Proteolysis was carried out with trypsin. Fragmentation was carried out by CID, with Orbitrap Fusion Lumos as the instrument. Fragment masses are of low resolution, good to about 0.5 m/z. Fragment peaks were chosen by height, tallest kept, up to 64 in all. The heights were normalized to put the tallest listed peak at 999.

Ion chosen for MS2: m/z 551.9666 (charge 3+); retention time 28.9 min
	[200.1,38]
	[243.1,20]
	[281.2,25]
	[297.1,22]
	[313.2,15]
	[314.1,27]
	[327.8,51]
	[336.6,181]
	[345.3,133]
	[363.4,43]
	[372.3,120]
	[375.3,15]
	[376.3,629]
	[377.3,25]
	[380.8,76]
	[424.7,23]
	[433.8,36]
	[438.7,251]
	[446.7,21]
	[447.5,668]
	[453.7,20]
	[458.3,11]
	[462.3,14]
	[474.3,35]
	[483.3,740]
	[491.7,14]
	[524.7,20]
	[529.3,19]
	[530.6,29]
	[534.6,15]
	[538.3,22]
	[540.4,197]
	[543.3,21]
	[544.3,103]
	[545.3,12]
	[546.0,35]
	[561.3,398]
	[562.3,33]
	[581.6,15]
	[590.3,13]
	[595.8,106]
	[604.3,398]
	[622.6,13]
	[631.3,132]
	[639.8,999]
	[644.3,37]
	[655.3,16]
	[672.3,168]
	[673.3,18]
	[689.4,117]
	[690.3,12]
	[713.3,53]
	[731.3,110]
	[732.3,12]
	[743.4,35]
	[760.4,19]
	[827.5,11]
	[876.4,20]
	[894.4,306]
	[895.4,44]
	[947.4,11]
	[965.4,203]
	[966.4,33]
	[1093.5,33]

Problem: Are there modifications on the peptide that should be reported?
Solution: Yes, report a TMT 6/10/11-plex tag on the N-terminus and a TMT 6/10/11-plex tag on K11.

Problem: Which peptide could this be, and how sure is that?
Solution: (tmt)-EVADSYAQNAK(tmt)
Certainty: 0.99

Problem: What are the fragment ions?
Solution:
281.2	y3++
345.3	y4++
376.3	y1
377.3	y1 iso1
380.8	y5++
438.7	b6-H2O++
447.5	b6++ or y2
458.3	b2
474.3	b7-H2O++
483.3	b7++
529.3	b3
538.3	b8-H2O++
543.3	y3-H2O
544.3	y3-NH3
545.3	y3-NH3 iso1
546.0	precursor-H2O+++
561.3	y3
562.3	y3 iso1
595.8	b9-H2O++ or b9-NH3++
604.3	b9++
631.3	b10-H2O++ or b10-NH3++
639.8	b10++
644.3	b4
672.3	y4-NH3
673.3	y4-NH3 iso1
689.4	y4
690.3	y4 iso1
713.3	b5-H2O
731.3	b5
732.3	b5 iso1
743.4	y5-NH3
876.4	b6-H2O
894.4	b6
895.4	b6 iso1
965.4	b7
966.4	b7 iso1
1093.5	b8

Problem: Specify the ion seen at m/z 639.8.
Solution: m/z: 639.8 | Ion: b10++ | Description: the first 10 residues (EVADSYAQNA), charge 2+

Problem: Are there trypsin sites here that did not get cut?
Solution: No, none.

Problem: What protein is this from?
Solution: STING ER exit protein (STEEP1, Q9H5V9), residues 173 to 183.

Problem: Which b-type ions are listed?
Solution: b2, b3, b4, b5, b6, b7, b8, b9 and b10.